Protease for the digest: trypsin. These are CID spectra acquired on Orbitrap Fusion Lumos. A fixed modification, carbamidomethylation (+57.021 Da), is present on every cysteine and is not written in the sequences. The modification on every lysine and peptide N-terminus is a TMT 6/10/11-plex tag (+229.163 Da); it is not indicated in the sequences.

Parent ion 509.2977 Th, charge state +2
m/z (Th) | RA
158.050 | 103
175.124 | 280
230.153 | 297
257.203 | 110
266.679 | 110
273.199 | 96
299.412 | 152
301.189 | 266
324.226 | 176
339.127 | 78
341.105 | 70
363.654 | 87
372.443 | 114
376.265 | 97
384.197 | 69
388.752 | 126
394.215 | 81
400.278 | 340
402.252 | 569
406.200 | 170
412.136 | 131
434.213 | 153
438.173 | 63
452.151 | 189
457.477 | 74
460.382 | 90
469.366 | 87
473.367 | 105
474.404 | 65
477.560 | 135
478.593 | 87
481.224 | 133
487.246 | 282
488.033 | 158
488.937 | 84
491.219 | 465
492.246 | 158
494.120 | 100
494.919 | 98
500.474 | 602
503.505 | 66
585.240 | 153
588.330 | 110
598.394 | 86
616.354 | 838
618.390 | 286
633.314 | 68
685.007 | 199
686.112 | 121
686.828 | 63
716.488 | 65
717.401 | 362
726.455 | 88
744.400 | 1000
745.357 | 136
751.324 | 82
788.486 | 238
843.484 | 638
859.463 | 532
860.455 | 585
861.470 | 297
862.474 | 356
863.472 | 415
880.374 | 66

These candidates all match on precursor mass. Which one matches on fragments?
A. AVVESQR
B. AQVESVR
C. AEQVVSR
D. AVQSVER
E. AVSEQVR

Answer: E

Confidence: 99%
Marked peaks: [(175.124, "y1"), (400.278, "b2"), (402.252, "y3"), (616.354, "b4"), (717.401, "y6"), (744.400, "b5"), (843.484, "b6")]